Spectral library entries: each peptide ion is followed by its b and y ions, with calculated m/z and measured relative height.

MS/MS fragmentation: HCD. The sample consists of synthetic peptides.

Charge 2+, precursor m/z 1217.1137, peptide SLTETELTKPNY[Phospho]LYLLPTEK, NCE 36
> m/z 474.256, RelativeIntensity 1.000, ion y4
> m/z 587.340, RelativeIntensity 0.180, ion y5
> m/z 276.155, RelativeIntensity 0.160, ion y2
> m/z 377.203, RelativeIntensity 0.150, ion y3
> m/z 729.332, RelativeIntensity 0.090, ion b12^2
> m/z 201.123, RelativeIntensity 0.080, ion b2
> m/z 147.113, RelativeIntensity 0.070, ion y1
> m/z 661.304, RelativeIntensity 0.070, ion b6
> m/z 700.424, RelativeIntensity 0.070, ion y6
> m/z 302.171, RelativeIntensity 0.060, ion b3
> m/z 863.487, RelativeIntensity 0.060, ion y7
> m/z 875.436, RelativeIntensity 0.060, ion b8
> m/z 431.214, RelativeIntensity 0.050, ion b4
> m/z 532.261, RelativeIntensity 0.050, ion b5
> m/z 1430.697, RelativeIntensity 0.050, ion y11
> m/z 1570.740, RelativeIntensity 0.050, ion b13
> m/z 774.388, RelativeIntensity 0.040, ion b7

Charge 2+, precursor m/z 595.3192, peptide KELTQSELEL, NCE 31
> m/z 816.410, RelativeIntensity 1.000, ion b7
> m/z 929.494, RelativeIntensity 0.744, ion b8
> m/z 132.102, RelativeIntensity 0.474, ion y1
> m/z 1058.536, RelativeIntensity 0.346, ion b9
> m/z 600.335, RelativeIntensity 0.192, ion b5
> m/z 371.229, RelativeIntensity 0.141, ion b3
> m/z 687.367, RelativeIntensity 0.115, ion b6
> m/z 258.145, RelativeIntensity 0.090, ion b2
> m/z 261.145, RelativeIntensity 0.090, ion y2
> m/z 408.709, RelativeIntensity 0.051, ion b7^2
> m/z 472.277, RelativeIntensity 0.051, ion b4

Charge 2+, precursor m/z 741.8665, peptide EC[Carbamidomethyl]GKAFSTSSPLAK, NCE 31
> m/z 1008.536, RelativeIntensity 1.000, ion y10
> m/z 937.499, RelativeIntensity 0.820, ion y9
> m/z 428.287, RelativeIntensity 0.780, ion y4
> m/z 790.430, RelativeIntensity 0.690, ion y8
> m/z 218.150, RelativeIntensity 0.480, ion y2
> m/z 528.227, RelativeIntensity 0.460, ion b10^2
> m/z 677.345, RelativeIntensity 0.410, ion y13^2
> m/z 147.113, RelativeIntensity 0.360, ion y1
> m/z 290.081, RelativeIntensity 0.300, ion b2
> m/z 546.234, RelativeIntensity 0.280, ion b5
> m/z 1193.652, RelativeIntensity 0.260, ion y12
> m/z 703.398, RelativeIntensity 0.240, ion y7
> m/z 597.330, RelativeIntensity 0.200, ion y12^2
> m/z 515.319, RelativeIntensity 0.190, ion y5
> m/z 602.351, RelativeIntensity 0.190, ion y6
> m/z 693.302, RelativeIntensity 0.160, ion b6
> m/z 1055.446, RelativeIntensity 0.150, ion b10
> m/z 1136.631, RelativeIntensity 0.090, ion y11
> m/z 347.102, RelativeIntensity 0.080, ion b3
> m/z 475.197, RelativeIntensity 0.080, ion b4
> m/z 1336.620, RelativeIntensity 0.070, ion b13
> m/z 331.234, RelativeIntensity 0.060, ion y3
> m/z 780.334, RelativeIntensity 0.050, ion b7
> m/z 968.414, RelativeIntensity 0.040, ion b9
> m/z 1265.583, RelativeIntensity 0.040, ion b12
> m/z 576.753, RelativeIntensity 0.030, ion b11^2
> m/z 484.711, RelativeIntensity 0.020, ion b9^2
> m/z 633.295, RelativeIntensity 0.020, ion b12^2
> m/z 881.382, RelativeIntensity 0.020, ion b8

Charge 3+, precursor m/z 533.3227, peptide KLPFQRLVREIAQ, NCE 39
> m/z 678.891, RelativeIntensity 1.000, ion y11^2
> m/z 735.433, RelativeIntensity 0.150, ion y12^2
> m/z 147.076, RelativeIntensity 0.070, ion y1
> m/z 630.365, RelativeIntensity 0.070, ion y10^2
> m/z 218.114, RelativeIntensity 0.050, ion y2
> m/z 556.830, RelativeIntensity 0.040, ion y9^2
> m/z 242.186, RelativeIntensity 0.030, ion b2
> m/z 828.494, RelativeIntensity 0.030, ion y7
> m/z 616.341, RelativeIntensity 0.020, ion y5
> m/z 715.410, RelativeIntensity 0.020, ion y6
> m/z 492.801, RelativeIntensity 0.010, ion y8^2

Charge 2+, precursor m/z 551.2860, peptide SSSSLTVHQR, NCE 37
> m/z 640.353, RelativeIntensity 1.000, ion y5
> m/z 440.236, RelativeIntensity 0.480, ion y3
> m/z 175.071, RelativeIntensity 0.460, ion b2
> m/z 539.305, RelativeIntensity 0.420, ion y4
> m/z 840.469, RelativeIntensity 0.380, ion y7
> m/z 753.437, RelativeIntensity 0.370, ion y6
> m/z 927.501, RelativeIntensity 0.370, ion y8
> m/z 175.119, RelativeIntensity 0.230, ion y1
> m/z 303.178, RelativeIntensity 0.180, ion y2
> m/z 464.254, RelativeIntensity 0.090, ion y8^2
> m/z 262.103, RelativeIntensity 0.080, ion b3
> m/z 320.680, RelativeIntensity 0.080, ion y5^2
> m/z 377.222, RelativeIntensity 0.070, ion y6^2
> m/z 420.738, RelativeIntensity 0.060, ion y7^2
> m/z 349.135, RelativeIntensity 0.050, ion b4
> m/z 507.770, RelativeIntensity 0.030, ion y9^2

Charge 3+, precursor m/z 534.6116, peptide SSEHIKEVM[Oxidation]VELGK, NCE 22
> m/z 649.860, RelativeIntensity 1.000, ion y11^2
> m/z 581.331, RelativeIntensity 0.770, ion y10^2
> m/z 714.382, RelativeIntensity 0.710, ion y12^2
> m/z 524.789, RelativeIntensity 0.680, ion y9^2
> m/z 545.329, RelativeIntensity 0.460, ion y5
> m/z 643.308, RelativeIntensity 0.430, ion b11^2
> m/z 441.173, RelativeIntensity 0.400, ion b4
> m/z 317.218, RelativeIntensity 0.380, ion y3
> m/z 728.361, RelativeIntensity 0.360, ion b13^2
> m/z 692.365, RelativeIntensity 0.330, ion y6
> m/z 554.257, RelativeIntensity 0.290, ion b5
> m/z 147.113, RelativeIntensity 0.260, ion y1
> m/z 175.071, RelativeIntensity 0.260, ion b2
> m/z 699.850, RelativeIntensity 0.240, ion b12^2
> m/z 396.220, RelativeIntensity 0.230, ion y7^2
> m/z 578.787, RelativeIntensity 0.230, ion b10^2
> m/z 204.134, RelativeIntensity 0.210, ion y2
> m/z 446.261, RelativeIntensity 0.190, ion y4
> m/z 406.201, RelativeIntensity 0.160, ion b7^2
> m/z 682.352, RelativeIntensity 0.120, ion b6
> m/z 757.898, RelativeIntensity 0.120, ion y13^2
> m/z 346.686, RelativeIntensity 0.110, ion y6^2
> m/z 791.433, RelativeIntensity 0.100, ion y7
> m/z 304.114, RelativeIntensity 0.080, ion b3
> m/z 341.680, RelativeIntensity 0.070, ion b6^2
> m/z 811.394, RelativeIntensity 0.070, ion b7
> m/z 920.476, RelativeIntensity 0.060, ion y8
> m/z 460.742, RelativeIntensity 0.050, ion y8^2

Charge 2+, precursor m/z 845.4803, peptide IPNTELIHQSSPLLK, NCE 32
> m/z 788.938, RelativeIntensity 1.000, ion y14^2
> m/z 909.515, RelativeIntensity 0.500, ion y8
> m/z 470.334, RelativeIntensity 0.311, ion y4
> m/z 555.277, RelativeIntensity 0.270, ion b5
> m/z 668.361, RelativeIntensity 0.243, ion b6
> m/z 1022.599, RelativeIntensity 0.243, ion y9
> m/z 260.197, RelativeIntensity 0.230, ion y2
> m/z 772.456, RelativeIntensity 0.216, ion y7
> m/z 147.113, RelativeIntensity 0.176, ion y1
> m/z 211.144, RelativeIntensity 0.162, ion b2
> m/z 1135.683, RelativeIntensity 0.162, ion y10
> m/z 644.398, RelativeIntensity 0.149, ion y6
> m/z 1479.817, RelativeIntensity 0.149, ion y13
> m/z 659.344, RelativeIntensity 0.135, ion b12^2
> m/z 740.412, RelativeIntensity 0.135, ion y13^2
> m/z 715.886, RelativeIntensity 0.122, ion b13^2
> m/z 781.445, RelativeIntensity 0.122, ion b7
> m/z 1365.774, RelativeIntensity 0.108, ion y12
> m/z 1220.627, RelativeIntensity 0.095, ion b11
> m/z 557.366, RelativeIntensity 0.081, ion y5
> m/z 683.390, RelativeIntensity 0.081, ion y12^2
> m/z 1264.726, RelativeIntensity 0.081, ion y11
> m/z 918.504, RelativeIntensity 0.068, ion b8
> m/z 1430.764, RelativeIntensity 0.068, ion b13
> m/z 610.817, RelativeIntensity 0.054, ion b11^2
> m/z 1046.563, RelativeIntensity 0.054, ion b9
> m/z 1317.680, RelativeIntensity 0.054, ion b12
> m/z 325.187, RelativeIntensity 0.041, ion b3
> m/z 426.235, RelativeIntensity 0.041, ion b4
> m/z 455.261, RelativeIntensity 0.041, ion y8^2
> m/z 1133.595, RelativeIntensity 0.041, ion b10
> m/z 373.281, RelativeIntensity 0.027, ion y3
> m/z 567.301, RelativeIntensity 0.027, ion b10^2
> m/z 1543.848, RelativeIntensity 0.027, ion b14
> m/z 511.803, RelativeIntensity 0.014, ion y9^2
> m/z 568.345, RelativeIntensity 0.014, ion y10^2
> m/z 632.867, RelativeIntensity 0.014, ion y11^2

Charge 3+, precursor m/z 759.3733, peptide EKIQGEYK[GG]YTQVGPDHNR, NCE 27
> m/z 695.322, RelativeIntensity 1.000, ion y6
> m/z 794.390, RelativeIntensity 0.430, ion y7
> m/z 889.416, RelativeIntensity 0.360, ion y14^2
> m/z 1009.988, RelativeIntensity 0.360, ion y16^2
> m/z 638.300, RelativeIntensity 0.300, ion y5
> m/z 953.446, RelativeIntensity 0.300, ion y15^2
> m/z 371.229, RelativeIntensity 0.270, ion b3
> m/z 1023.497, RelativeIntensity 0.230, ion y9
> m/z 426.221, RelativeIntensity 0.210, ion y3
> m/z 922.449, RelativeIntensity 0.210, ion y8
> m/z 348.165, RelativeIntensity 0.140, ion y6^2
> m/z 791.399, RelativeIntensity 0.140, ion b12^2
> m/z 1186.560, RelativeIntensity 0.140, ion y10
> m/z 796.384, RelativeIntensity 0.130, ion y12^2
> m/z 258.145, RelativeIntensity 0.110, ion b2
> m/z 397.699, RelativeIntensity 0.110, ion y7^2
> m/z 741.865, RelativeIntensity 0.100, ion b11^2
> m/z 512.252, RelativeIntensity 0.090, ion y9^2
> m/z 289.162, RelativeIntensity 0.070, ion y2
> m/z 499.287, RelativeIntensity 0.070, ion b4
> m/z 714.853, RelativeIntensity 0.070, ion y11^2
> m/z 848.415, RelativeIntensity 0.070, ion b7
> m/z 593.784, RelativeIntensity 0.060, ion y10^2
> m/z 685.352, RelativeIntensity 0.060, ion b6
> m/z 319.654, RelativeIntensity 0.050, ion y5^2
> m/z 627.312, RelativeIntensity 0.050, ion b9^2
> m/z 1090.553, RelativeIntensity 0.050, ion b8
> m/z 461.728, RelativeIntensity 0.040, ion y8^2
> m/z 541.248, RelativeIntensity 0.040, ion y4
> m/z 677.836, RelativeIntensity 0.040, ion b10^2
> m/z 1253.616, RelativeIntensity 0.040, ion b9

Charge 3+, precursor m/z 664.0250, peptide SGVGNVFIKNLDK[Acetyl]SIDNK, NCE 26
> m/z 873.973, RelativeIntensity 1.000, ion y15^2
> m/z 738.906, RelativeIntensity 0.630, ion y12^2
> m/z 845.462, RelativeIntensity 0.220, ion y14^2
> m/z 788.441, RelativeIntensity 0.200, ion y13^2
> m/z 608.830, RelativeIntensity 0.150, ion y10^2
> m/z 261.156, RelativeIntensity 0.140, ion y2
> m/z 665.372, RelativeIntensity 0.130, ion y11^2
> m/z 746.404, RelativeIntensity 0.120, ion y6
> m/z 861.431, RelativeIntensity 0.120, ion y7
> m/z 923.507, RelativeIntensity 0.110, ion y16^2
> m/z 865.460, RelativeIntensity 0.100, ion b16^2
> m/z 1088.558, RelativeIntensity 0.100, ion y9
> m/z 244.129, RelativeIntensity 0.090, ion b3
> m/z 576.299, RelativeIntensity 0.090, ion y5
> m/z 1216.653, RelativeIntensity 0.070, ion y10
> m/z 514.262, RelativeIntensity 0.060, ion b6
> m/z 952.018, RelativeIntensity 0.060, ion y17^2
> m/z 145.061, RelativeIntensity 0.050, ion b2
> m/z 376.183, RelativeIntensity 0.050, ion y3
> m/z 301.151, RelativeIntensity 0.040, ion b4
> m/z 415.194, RelativeIntensity 0.030, ion b5
> m/z 974.515, RelativeIntensity 0.030, ion y8
> m/z 147.113, RelativeIntensity 0.020, ion y1
> m/z 489.267, RelativeIntensity 0.020, ion y4
> m/z 1016.552, RelativeIntensity 0.020, ion b10
> m/z 1244.663, RelativeIntensity 0.020, ion b12
> m/z 1329.737, RelativeIntensity 0.020, ion y11
> m/z 373.706, RelativeIntensity 0.010, ion y6^2
> m/z 565.322, RelativeIntensity 0.010, ion b11^2
> m/z 622.835, RelativeIntensity 0.010, ion b12^2
> m/z 774.414, RelativeIntensity 0.010, ion b8

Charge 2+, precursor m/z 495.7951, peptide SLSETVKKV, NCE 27
> m/z 790.467, RelativeIntensity 1.000, ion y7
> m/z 395.737, RelativeIntensity 0.430, ion y7^2
> m/z 201.123, RelativeIntensity 0.380, ion b2
> m/z 574.392, RelativeIntensity 0.150, ion y5
> m/z 703.435, RelativeIntensity 0.140, ion y6
> m/z 246.181, RelativeIntensity 0.110, ion y2
> m/z 452.279, RelativeIntensity 0.100, ion y8^2
> m/z 374.276, RelativeIntensity 0.080, ion y3
> m/z 288.155, RelativeIntensity 0.070, ion b3
> m/z 437.256, RelativeIntensity 0.060, ion b8^2
> m/z 417.198, RelativeIntensity 0.050, ion b4
> m/z 873.504, RelativeIntensity 0.050, ion b8
> m/z 473.345, RelativeIntensity 0.040, ion y4
> m/z 118.086, RelativeIntensity 0.030, ion y1
> m/z 617.314, RelativeIntensity 0.030, ion b6
> m/z 518.246, RelativeIntensity 0.020, ion b5

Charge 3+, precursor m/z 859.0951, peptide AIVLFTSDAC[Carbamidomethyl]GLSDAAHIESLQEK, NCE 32
> m/z 284.197, RelativeIntensity 1.000, ion b3
> m/z 185.128, RelativeIntensity 0.800, ion b2
> m/z 846.457, RelativeIntensity 0.350, ion y7
> m/z 1016.468, RelativeIntensity 0.300, ion y19^2
> m/z 1327.649, RelativeIntensity 0.270, ion y12
> m/z 965.944, RelativeIntensity 0.240, ion y18^2
> m/z 1090.002, RelativeIntensity 0.230, ion y20^2
> m/z 733.373, RelativeIntensity 0.220, ion y6
> m/z 829.396, RelativeIntensity 0.210, ion y15^2
> m/z 983.516, RelativeIntensity 0.200, ion y8
> m/z 864.915, RelativeIntensity 0.190, ion y16^2
> m/z 604.330, RelativeIntensity 0.170, ion y5
> m/z 865.414, RelativeIntensity 0.170, ion b17^2
> m/z 397.281, RelativeIntensity 0.140, ion b4
> m/z 922.428, RelativeIntensity 0.130, ion y17^2
> m/z 1497.754, RelativeIntensity 0.130, ion y14
> m/z 1125.590, RelativeIntensity 0.120, ion y10
> m/z 147.113, RelativeIntensity 0.110, ion y1
> m/z 749.381, RelativeIntensity 0.110, ion y14^2
> m/z 1054.553, RelativeIntensity 0.110, ion y9
> m/z 1146.544, RelativeIntensity 0.110, ion y21^2
> m/z 276.155, RelativeIntensity 0.100, ion y2
> m/z 1240.617, RelativeIntensity 0.090, ion y11
> m/z 404.214, RelativeIntensity 0.080, ion y3
> m/z 664.328, RelativeIntensity 0.070, ion y12^2
> m/z 1657.785, RelativeIntensity 0.050, ion y15
> m/z 492.261, RelativeIntensity 0.040, ion y8^2
> m/z 517.298, RelativeIntensity 0.040, ion y4
> m/z 1440.733, RelativeIntensity 0.040, ion y13
> m/z 563.299, RelativeIntensity 0.030, ion y10^2
> m/z 1196.078, RelativeIntensity 0.030, ion y22^2
> m/z 620.812, RelativeIntensity 0.020, ion y11^2
> m/z 720.870, RelativeIntensity 0.020, ion y13^2
> m/z 1728.822, RelativeIntensity 0.020, ion y16
> m/z 1729.821, RelativeIntensity 0.020, ion b17
> m/z 544.349, RelativeIntensity 0.010, ion b5
> m/z 645.397, RelativeIntensity 0.010, ion b6

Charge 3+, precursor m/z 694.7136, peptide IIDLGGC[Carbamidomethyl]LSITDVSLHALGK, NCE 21
> m/z 928.483, RelativeIntensity 1.000, ion y18^2
> m/z 929.476, RelativeIntensity 0.520, ion b9
> m/z 814.427, RelativeIntensity 0.420, ion y16^2
> m/z 227.175, RelativeIntensity 0.230, ion b2
> m/z 342.202, RelativeIntensity 0.180, ion b3
> m/z 870.969, RelativeIntensity 0.160, ion y17^2
> m/z 785.917, RelativeIntensity 0.110, ion y15^2
> m/z 985.025, RelativeIntensity 0.080, ion y19^2
> m/z 455.286, RelativeIntensity 0.050, ion b4
> m/z 512.308, RelativeIntensity 0.020, ion b5
> m/z 620.848, RelativeIntensity 0.020, ion y12^2
> m/z 677.390, RelativeIntensity 0.020, ion y13^2
> m/z 757.406, RelativeIntensity 0.020, ion y14^2
> m/z 1040.573, RelativeIntensity 0.020, ion y10
> m/z 204.134, RelativeIntensity 0.010, ion y2
> m/z 525.314, RelativeIntensity 0.010, ion y5
> m/z 725.430, RelativeIntensity 0.010, ion y7

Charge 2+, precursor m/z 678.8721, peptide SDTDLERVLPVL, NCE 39
> m/z 817.369, RelativeIntensity 1.000, ion b7
> m/z 328.223, RelativeIntensity 0.880, ion y3
> m/z 1029.521, RelativeIntensity 0.810, ion b9
> m/z 916.437, RelativeIntensity 0.800, ion b8
> m/z 203.066, RelativeIntensity 0.570, ion b2
> m/z 231.170, RelativeIntensity 0.310, ion y2
> m/z 132.102, RelativeIntensity 0.270, ion y1
> m/z 825.519, RelativeIntensity 0.230, ion y7
> m/z 409.188, RelativeIntensity 0.210, ion b7^2
> m/z 938.603, RelativeIntensity 0.190, ion y8
> m/z 419.141, RelativeIntensity 0.170, ion b4
> m/z 1053.630, RelativeIntensity 0.160, ion y9
> m/z 1154.678, RelativeIntensity 0.120, ion y10
> m/z 304.114, RelativeIntensity 0.110, ion b3
> m/z 696.477, RelativeIntensity 0.110, ion y6
> m/z 532.225, RelativeIntensity 0.080, ion b5
> m/z 441.307, RelativeIntensity 0.060, ion y4
> m/z 458.722, RelativeIntensity 0.050, ion b8^2
> m/z 661.268, RelativeIntensity 0.050, ion b6
> m/z 1225.642, RelativeIntensity 0.050, ion b11
> m/z 613.325, RelativeIntensity 0.040, ion b11^2
> m/z 563.791, RelativeIntensity 0.020, ion b10^2
> m/z 1126.574, RelativeIntensity 0.020, ion b10
> m/z 515.264, RelativeIntensity 0.010, ion b9^2

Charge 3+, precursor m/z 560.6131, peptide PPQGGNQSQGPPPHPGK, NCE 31
> m/z 786.426, RelativeIntensity 1.000, ion y8
> m/z 632.352, RelativeIntensity 0.600, ion y6
> m/z 729.404, RelativeIntensity 0.580, ion y7
> m/z 301.187, RelativeIntensity 0.430, ion y3
> m/z 679.316, RelativeIntensity 0.430, ion b7
> m/z 365.206, RelativeIntensity 0.410, ion y7^2
> m/z 690.326, RelativeIntensity 0.240, ion b14^2
> m/z 766.348, RelativeIntensity 0.200, ion b8
> m/z 551.257, RelativeIntensity 0.190, ion b6
> m/z 951.428, RelativeIntensity 0.180, ion b10
> m/z 535.299, RelativeIntensity 0.170, ion y5
> m/z 393.716, RelativeIntensity 0.130, ion y8^2
> m/z 894.406, RelativeIntensity 0.100, ion b9
> m/z 914.484, RelativeIntensity 0.100, ion y9
> m/z 316.679, RelativeIntensity 0.060, ion y6^2
> m/z 323.171, RelativeIntensity 0.060, ion b3
> m/z 767.363, RelativeIntensity 0.060, ion b16^2
> m/z 791.890, RelativeIntensity 0.060, ion y16^2
> m/z 1001.516, RelativeIntensity 0.060, ion y10
> m/z 204.134, RelativeIntensity 0.050, ion y2
> m/z 437.214, RelativeIntensity 0.050, ion b5
> m/z 380.193, RelativeIntensity 0.040, ion b4
> m/z 438.246, RelativeIntensity 0.040, ion y4
> m/z 147.113, RelativeIntensity 0.030, ion y1
> m/z 195.113, RelativeIntensity 0.020, ion b2
> m/z 457.746, RelativeIntensity 0.010, ion y9^2
> m/z 501.262, RelativeIntensity 0.010, ion y10^2